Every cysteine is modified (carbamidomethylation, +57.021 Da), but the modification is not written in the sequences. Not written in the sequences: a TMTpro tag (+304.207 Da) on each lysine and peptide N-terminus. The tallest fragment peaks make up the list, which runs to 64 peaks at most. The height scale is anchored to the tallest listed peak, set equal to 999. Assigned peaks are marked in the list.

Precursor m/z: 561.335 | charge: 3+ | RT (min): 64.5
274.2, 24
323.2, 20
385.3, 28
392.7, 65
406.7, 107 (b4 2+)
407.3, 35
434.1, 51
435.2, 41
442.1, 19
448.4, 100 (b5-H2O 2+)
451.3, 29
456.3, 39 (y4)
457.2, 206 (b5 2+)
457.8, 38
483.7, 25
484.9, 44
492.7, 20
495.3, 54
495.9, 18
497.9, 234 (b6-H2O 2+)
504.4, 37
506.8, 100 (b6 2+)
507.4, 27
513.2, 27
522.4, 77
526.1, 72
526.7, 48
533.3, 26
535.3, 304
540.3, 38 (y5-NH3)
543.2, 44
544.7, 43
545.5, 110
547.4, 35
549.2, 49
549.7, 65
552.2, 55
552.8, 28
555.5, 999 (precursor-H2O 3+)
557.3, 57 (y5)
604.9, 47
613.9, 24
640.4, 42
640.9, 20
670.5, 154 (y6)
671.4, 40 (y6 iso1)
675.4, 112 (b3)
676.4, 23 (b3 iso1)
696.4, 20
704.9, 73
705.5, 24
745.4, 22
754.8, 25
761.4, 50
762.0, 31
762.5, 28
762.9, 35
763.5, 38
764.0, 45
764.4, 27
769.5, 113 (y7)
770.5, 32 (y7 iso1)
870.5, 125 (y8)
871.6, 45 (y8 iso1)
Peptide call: EQLHTVITAPLR
Confidence: 0.99
Monoisotopic mass: 1680.9847 Da
Backbone bonds with an ion: 6 of 11
Protein: Novel STAND NTPase 1 domain-containing protein (KY5_6430, A0A291QIR0)
Protein positions: 437-448
Organism: Streptomyces formicae
Neutral mass: 1680.983 Da

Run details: The material is from Streptomyces formicae. Experimental condition: material: whole-cell biomass; medium: SFM agar; time: 5 days growth. The proteins were cleaved with trypsin. Acquisition details: instrument Orbitrap Eclipse, fragmentation CID. Fragment m/z values are accurate only to about 0.5.